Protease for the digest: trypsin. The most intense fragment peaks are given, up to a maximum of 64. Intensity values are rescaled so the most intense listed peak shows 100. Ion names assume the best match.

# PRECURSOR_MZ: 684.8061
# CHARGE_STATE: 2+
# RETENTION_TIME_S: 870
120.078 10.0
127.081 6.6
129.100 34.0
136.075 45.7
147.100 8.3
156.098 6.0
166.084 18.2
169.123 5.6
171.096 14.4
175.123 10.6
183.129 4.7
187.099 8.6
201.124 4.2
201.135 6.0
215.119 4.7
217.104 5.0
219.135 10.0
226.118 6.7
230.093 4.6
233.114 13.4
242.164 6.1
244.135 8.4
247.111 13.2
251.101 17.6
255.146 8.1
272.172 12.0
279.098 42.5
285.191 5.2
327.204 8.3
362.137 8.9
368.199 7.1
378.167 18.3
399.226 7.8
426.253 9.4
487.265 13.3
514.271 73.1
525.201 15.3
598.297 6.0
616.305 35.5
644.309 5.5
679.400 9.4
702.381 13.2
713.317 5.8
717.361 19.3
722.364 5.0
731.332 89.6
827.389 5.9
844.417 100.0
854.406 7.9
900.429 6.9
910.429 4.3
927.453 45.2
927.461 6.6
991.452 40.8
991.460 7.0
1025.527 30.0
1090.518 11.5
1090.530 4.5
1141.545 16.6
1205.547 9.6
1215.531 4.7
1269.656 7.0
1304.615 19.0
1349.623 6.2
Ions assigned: 136.075 immonium Y | 247.111 internal VM[+15.9949] | 251.101 a2 | 255.146 y2-NH3 | 272.172 y2 | 279.098 b2 | 362.137 internal DVM[+15.9949] | 378.167 b3 | 487.265 y4 | 525.201 b4 | 598.297 y5-H2O | 616.305 y5 | 713.317 y6-H2O | 731.332 y6 | 827.389 y7-NH3 | 844.417 y7 | 927.453 y8-CH4SO | 991.452 y8 | 1090.518 y9 | 1141.545 y10-CH4SO | 1205.547 y10
Candidates:
- YDVM[+15.9949]IDEQSPR 0.99
Mods: oxidation on M4; Chemical formula: C57H89N15O22S; Bond coverage: 8 of 10; Observed mass: 1367.598 Da